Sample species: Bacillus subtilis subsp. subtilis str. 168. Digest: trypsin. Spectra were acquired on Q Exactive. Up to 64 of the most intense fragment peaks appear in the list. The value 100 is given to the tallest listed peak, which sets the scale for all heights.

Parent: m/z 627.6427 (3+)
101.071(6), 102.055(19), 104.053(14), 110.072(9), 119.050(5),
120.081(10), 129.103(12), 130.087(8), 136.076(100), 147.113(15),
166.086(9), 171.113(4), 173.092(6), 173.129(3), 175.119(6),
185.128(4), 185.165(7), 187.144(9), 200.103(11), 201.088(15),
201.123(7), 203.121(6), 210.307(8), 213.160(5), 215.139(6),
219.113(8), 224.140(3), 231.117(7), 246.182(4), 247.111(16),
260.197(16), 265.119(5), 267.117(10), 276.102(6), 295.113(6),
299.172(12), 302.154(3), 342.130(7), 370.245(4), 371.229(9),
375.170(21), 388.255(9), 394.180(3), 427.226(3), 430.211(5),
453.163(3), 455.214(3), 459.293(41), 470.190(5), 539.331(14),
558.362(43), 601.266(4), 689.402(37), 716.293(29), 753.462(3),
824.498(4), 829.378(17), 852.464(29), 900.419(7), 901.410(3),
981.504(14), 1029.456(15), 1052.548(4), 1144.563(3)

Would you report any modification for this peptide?
Yes, the peptide has oxidation on M2.

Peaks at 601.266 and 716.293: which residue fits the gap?
Peak-to-peak difference 115.027; matches aspartate (D), residue mass 115.027.

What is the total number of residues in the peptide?
16 residues.

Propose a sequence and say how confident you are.
1) VM[+15.9949]QPEDLAEYMVAQLK [99%]

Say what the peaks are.
y1 147.113; y2 260.197; y3 388.255; y4 459.293; y5 558.362; y6 689.402; y7 852.464; y8 981.504; y9 1052.548; b2 247.111; b3 375.170; b5 601.266; b6 716.293; b7 829.378; b8 900.419; b9 1029.456; y1-H2O 129.103; y1-NH3 130.087; y3-H2O 370.245; y3-NH3 371.229; a2 219.113; internal VA 171.113; internal AE-CO 173.092; internal LA 185.128; internal AQ 200.103; internal AE 201.088; internal MV-CO 203.121; internal MV 231.117; internal YM-CO 267.117; internal M[+15.9949]Q 276.102; internal YM 295.113; internal VAQ 299.172; internal MVA 302.154; internal PED 342.130; internal YMV 394.180; internal MVAQ 430.211; internal PEDL 455.214; internal QPED 470.190; Imm-Q 101.071; Imm-E 102.055; Imm-M 104.053; Imm-Y 136.076

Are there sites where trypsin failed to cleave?
The peptide contains none.

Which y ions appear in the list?
y1, y2, y3, y4, y5, y6, y7, y8 and y9.

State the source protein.
Uncharacterized oxidoreductase YoxD (yoxD, P14802), residues 206 to 221.